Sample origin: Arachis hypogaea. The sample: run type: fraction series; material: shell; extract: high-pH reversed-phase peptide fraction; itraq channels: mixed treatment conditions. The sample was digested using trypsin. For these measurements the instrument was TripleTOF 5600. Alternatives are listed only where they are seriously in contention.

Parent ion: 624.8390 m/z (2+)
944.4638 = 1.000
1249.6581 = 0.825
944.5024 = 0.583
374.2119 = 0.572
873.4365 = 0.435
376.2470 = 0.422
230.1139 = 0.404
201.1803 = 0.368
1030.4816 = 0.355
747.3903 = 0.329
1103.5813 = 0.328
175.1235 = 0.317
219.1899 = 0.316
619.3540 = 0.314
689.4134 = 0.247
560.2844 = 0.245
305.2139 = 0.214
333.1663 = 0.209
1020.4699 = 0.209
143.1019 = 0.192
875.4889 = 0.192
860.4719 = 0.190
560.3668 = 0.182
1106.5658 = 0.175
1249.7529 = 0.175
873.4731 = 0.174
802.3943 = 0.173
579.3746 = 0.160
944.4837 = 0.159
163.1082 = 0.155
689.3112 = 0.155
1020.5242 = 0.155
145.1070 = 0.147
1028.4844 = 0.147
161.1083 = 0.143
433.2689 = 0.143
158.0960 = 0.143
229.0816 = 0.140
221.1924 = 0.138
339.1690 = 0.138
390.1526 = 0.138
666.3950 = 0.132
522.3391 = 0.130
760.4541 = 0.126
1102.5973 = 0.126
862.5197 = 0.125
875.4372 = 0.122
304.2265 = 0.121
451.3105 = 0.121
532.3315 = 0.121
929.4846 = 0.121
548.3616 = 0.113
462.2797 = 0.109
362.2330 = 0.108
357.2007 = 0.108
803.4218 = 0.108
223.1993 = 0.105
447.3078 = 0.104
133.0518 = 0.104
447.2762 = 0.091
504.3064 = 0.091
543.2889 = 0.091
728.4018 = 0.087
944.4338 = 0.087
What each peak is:
374.2119  y3 +QAR
560.2844  y5 +AD
689.3112  y6 +E
802.3943  y7 +L
873.4365  y8 +A
376.2470  b1 +(+304.21)-A
447.2762  b2 +A
560.3668  b3 +L
689.4134  b4 +E
760.4541  b5 +A
875.4889  b6 +D
Likeliest peptide: (+304.21)-AALEADQAR
Match confidence: 0.99
Elemental formula: C45[13C]7H89N16[15N]O18; Calculated mass: 1247.6777 Da; Error: -11.4 ppm; Explained intensity: 21%; Bond coverage: 6 of 8; Measured neutral mass: 1247.663 Da; Residues whose order the peaks leave open: Q7-R9